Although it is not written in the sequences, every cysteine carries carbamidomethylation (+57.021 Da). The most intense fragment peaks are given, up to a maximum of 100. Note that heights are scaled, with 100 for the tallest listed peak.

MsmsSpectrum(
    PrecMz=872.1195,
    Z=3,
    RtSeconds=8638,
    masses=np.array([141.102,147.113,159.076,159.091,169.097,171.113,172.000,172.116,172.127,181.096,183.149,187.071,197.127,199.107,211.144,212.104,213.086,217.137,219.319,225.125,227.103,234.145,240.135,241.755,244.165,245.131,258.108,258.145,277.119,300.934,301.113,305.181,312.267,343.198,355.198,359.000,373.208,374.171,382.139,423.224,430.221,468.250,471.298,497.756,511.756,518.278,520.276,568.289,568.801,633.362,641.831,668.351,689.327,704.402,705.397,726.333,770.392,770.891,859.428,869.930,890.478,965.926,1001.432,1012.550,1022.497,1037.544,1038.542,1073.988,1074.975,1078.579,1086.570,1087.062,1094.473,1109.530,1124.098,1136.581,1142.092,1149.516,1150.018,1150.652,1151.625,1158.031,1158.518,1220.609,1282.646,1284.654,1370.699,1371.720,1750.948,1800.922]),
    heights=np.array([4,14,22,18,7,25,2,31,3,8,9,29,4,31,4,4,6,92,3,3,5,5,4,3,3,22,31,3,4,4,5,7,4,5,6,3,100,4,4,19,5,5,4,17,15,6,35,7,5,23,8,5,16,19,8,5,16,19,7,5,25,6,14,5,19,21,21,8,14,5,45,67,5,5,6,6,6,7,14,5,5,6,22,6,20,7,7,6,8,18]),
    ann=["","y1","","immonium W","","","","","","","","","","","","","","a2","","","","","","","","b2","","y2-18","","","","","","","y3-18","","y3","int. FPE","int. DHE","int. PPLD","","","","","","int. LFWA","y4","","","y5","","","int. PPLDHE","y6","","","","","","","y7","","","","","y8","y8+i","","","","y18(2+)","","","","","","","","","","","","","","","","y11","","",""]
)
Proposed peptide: MLPTPPLDHELGYLFWALFPEK
Conf.: 99%
Other candidates: none in contention
Molecular formula: C128H184N26O31S
Precursor error: +1.0 ppm
Bond coverage: 10 of 21
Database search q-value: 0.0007
Residues whose order the peaks leave open: M1-L2, P3-T4, P5-L11, G12-L14, P20-E21

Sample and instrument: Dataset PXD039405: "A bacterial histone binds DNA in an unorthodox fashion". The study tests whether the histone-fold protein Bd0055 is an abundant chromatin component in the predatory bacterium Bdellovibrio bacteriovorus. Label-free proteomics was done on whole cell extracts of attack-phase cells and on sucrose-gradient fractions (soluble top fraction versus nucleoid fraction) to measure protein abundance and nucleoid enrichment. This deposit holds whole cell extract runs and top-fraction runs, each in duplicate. Recorded for this sample: organism: Bdellovibrio bacteriovorus; material: cells; extract: whole cell extract; method: Q Exactive, HCD, 120 min gradient. The peptides result from digestion with trypsin. Fragment ions were generated by HCD.